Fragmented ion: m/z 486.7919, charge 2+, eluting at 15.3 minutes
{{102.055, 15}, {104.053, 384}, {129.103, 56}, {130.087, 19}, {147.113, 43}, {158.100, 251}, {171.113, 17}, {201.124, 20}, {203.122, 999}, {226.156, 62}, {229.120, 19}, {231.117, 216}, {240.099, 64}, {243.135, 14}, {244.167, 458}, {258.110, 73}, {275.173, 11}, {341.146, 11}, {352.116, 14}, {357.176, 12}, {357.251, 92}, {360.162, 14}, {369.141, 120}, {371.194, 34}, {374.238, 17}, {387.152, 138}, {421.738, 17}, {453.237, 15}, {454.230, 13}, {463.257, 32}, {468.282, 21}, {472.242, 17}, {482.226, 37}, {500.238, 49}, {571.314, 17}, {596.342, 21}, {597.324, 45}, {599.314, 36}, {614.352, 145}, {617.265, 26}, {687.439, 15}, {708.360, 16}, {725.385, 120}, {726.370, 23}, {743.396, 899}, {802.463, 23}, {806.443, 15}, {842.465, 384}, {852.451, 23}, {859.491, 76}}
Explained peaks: 147.113 (y(1)); 275.173 (y(2)); 374.238 (y(3)); 244.167 (y(4)(2+)); 687.439 (y(6)); 802.463 (y(7)); 859.491 (y(8)); 171.113 (b(2)); 129.103 (y(1)-H2O); 130.087 (y(1)-NH3); 842.465 (y(8)-NH3); 421.738 (y(8)-NH3(2+))
Candidate sequences:
1) IGDTVIVQK (prob. 99%)
Chemical formula: C43H77N11O14
Mass error: +4.2 ppm
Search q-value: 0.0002
Precursor neutral mass: 971.569 Da
Likely interfering peptide: MVEQELPK/2 at m/z 487.25, with 231.117 (b(2)); 357.251 (y(3)); 360.162 (b(3)); 614.352 (y(5)); 617.265 (b(5)); 743.396 (y(6))

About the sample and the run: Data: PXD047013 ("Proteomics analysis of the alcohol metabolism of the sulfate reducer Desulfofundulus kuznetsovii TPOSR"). Species of origin: Desulfofundulus sp. TPOSR. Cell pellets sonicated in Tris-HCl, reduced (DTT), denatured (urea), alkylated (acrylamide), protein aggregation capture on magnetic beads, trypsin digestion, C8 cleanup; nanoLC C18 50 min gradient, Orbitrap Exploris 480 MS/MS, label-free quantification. Sample details: strain: TPOSR (DSM 110707); genome: GCF_011393055.1; material: cells; treatment: lactate (20 mM) as electron donor; time: mid-exponential phase. Digestion enzyme: trypsin. Fragmentation by HCD; spectra measured on Orbitrap Exploris 480.